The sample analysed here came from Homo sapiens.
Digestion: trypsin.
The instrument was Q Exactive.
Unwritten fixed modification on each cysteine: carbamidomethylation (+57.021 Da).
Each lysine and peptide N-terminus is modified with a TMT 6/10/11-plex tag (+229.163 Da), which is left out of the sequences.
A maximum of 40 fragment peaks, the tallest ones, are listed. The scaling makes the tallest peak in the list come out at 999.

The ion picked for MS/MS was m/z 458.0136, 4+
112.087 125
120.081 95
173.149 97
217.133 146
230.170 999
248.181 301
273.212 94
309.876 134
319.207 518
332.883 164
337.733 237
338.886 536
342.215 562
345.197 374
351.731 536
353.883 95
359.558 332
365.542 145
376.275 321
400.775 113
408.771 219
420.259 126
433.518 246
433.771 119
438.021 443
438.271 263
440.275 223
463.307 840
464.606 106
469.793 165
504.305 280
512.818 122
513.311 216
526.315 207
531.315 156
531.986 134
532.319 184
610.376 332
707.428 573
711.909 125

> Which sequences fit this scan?
DKPRS[Phospho]PFSK
Assignment confidence: firm, 99%
Not ruled out: nothing close

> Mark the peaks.
imm R-NH3 = 112.087, imm F = 120.081, intact tag = 230.170, b4+++ = 319.207, b1 = 345.197, b2++ = 351.731, y1 = 376.275, precursor-H3PO4++++ = 433.518, precursor-H3PO4++++ 13C = 433.771, y2 = 463.307, b4-NH3++ = 469.793, b5-H3PO4++ = 512.818, y3 = 610.376, y4 = 707.428

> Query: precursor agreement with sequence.
Computed m/z 458.0127, giving +2.0 ppm error.

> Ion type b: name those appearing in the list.
b1, b2 and b4.